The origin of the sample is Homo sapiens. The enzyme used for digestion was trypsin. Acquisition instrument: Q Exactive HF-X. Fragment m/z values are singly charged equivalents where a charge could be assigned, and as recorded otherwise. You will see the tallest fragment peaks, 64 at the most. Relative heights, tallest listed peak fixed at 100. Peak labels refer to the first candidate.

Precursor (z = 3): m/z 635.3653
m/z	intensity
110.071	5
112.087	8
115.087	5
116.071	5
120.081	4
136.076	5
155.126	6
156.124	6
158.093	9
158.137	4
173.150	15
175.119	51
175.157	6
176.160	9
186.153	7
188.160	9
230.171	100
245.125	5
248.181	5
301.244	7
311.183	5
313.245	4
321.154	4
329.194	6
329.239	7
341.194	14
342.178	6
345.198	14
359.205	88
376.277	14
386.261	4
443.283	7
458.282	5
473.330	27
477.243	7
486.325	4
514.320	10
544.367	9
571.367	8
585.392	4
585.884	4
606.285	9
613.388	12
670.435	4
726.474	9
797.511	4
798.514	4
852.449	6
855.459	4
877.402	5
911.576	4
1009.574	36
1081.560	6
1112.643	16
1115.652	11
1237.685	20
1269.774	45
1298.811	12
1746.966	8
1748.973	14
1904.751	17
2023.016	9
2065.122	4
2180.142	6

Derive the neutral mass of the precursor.
Applying (m/z − 1.00728) × 3 yields 1903.074 Da.

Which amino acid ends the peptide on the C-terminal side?
Arginine, i.e. R.

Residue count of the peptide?
A total of 14 residues.

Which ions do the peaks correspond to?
[(175.12, "y1 +R"), (477.24, "y5"), (606.29, "y6 +E"), (877.40, "y9 +GVD"), (345.20, "b1 +[+229.1629]-D"), (458.28, "b2 +I"), (571.37, "b3 +L"), (670.44, "b4 +V"), (1298.81, "b8"), (158.09, "y1-NH3"), (245.13, "y2-NH3"), (112.09, "R-NH3 immonium"), (230.17, "tag ion")]

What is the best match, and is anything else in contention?
[+229.1629]-DILVK[+229.1629]GVDESGASR - 99%

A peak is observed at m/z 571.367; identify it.
m/z 571.367 is identified as b3, representing the first 3 residues (DIL), charge 1+.

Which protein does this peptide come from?
Heat shock 70 kDa protein 14 (HSPA14, Q0VDF9), residues 398 to 411.

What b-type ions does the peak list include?
b1, b2, b3, b4 and b8.